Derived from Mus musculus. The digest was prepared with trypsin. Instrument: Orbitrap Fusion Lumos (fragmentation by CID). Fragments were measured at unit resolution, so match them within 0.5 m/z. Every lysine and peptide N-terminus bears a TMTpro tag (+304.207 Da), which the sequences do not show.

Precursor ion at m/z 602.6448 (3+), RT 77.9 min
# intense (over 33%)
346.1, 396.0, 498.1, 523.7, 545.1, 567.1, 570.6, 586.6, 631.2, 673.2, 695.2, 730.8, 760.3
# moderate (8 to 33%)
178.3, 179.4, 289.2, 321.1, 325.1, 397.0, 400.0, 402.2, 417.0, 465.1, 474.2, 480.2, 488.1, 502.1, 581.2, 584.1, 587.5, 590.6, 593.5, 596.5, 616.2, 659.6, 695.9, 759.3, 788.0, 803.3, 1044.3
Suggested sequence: GGGAAGGASGVSGAGAAGGGR (good, 90%)
Elemental formula: C65[13C]7H121N25[15N]2O27; Monoisotopic mass: 1804.9101 Da; Precursor error: +1.4 ppm; Matched intensity: 65%; Bond coverage: 11 of 20; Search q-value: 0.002; Taxon: Mus musculus; Order not shown by the fragments: G1-A8, S9-G10, G20-R21
What each peak is:
y3	289.2
y4	346.1
y5-NH3	400.0
b8++ or b2-NH3	402.2
y5	417.0
b10-H2O++	465.1
b10++	474.2
y6	488.1
y13++	502.1
b11++	523.7
y7	545.1
b12++	567.1
precursor-H2O+++	596.5
y8	616.2
b14++	631.2
b15++	659.6
y9	673.2
b16++	695.2
b17++	730.8
b18++	759.3
y10	760.3
b19++	788.0
b8	803.3